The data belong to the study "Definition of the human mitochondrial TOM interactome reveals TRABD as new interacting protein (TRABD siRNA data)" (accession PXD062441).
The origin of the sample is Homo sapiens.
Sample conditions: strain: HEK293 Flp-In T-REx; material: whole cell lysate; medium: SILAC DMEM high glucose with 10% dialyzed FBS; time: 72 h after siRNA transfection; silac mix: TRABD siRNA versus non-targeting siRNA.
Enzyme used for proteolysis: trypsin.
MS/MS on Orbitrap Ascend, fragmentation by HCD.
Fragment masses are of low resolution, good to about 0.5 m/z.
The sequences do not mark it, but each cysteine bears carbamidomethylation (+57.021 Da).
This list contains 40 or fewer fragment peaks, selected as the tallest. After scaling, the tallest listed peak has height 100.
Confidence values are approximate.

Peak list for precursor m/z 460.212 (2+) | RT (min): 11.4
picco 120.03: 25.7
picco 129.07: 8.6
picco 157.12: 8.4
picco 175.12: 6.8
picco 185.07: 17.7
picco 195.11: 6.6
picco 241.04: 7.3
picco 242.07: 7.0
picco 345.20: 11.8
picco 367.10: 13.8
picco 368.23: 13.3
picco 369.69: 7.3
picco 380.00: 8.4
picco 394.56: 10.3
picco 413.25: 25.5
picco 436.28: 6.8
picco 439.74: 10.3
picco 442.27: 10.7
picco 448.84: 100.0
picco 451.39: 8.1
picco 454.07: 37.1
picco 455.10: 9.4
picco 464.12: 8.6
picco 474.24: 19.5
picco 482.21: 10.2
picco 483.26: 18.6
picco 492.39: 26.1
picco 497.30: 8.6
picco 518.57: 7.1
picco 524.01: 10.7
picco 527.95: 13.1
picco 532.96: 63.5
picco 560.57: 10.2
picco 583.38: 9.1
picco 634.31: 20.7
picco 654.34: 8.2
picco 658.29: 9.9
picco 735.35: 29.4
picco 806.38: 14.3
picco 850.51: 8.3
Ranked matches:
#1 LATCSSDR[Label:13C(6)15N(4)]: 0.99
Formula: C28[13C]6H60N8[15N]4O15S | Bond coverage: 3 of 7 | Protein match: Protein SEC13 homolog (SEC13, P55735) | Location: 28-35 | Organism: Homo sapiens | Precursor neutral mass: 918.409 Da | Stretches of unproven order: A2-T3, S5-R8
Annotation: y_4+ 474.24 | y_5+ 634.31 | y_7+ 806.38 | a_2+ 157.12 | y_1+ or b_2+ 185.07 | y_6+ or b_7+ 735.35 | precursor-H2O++ 451.39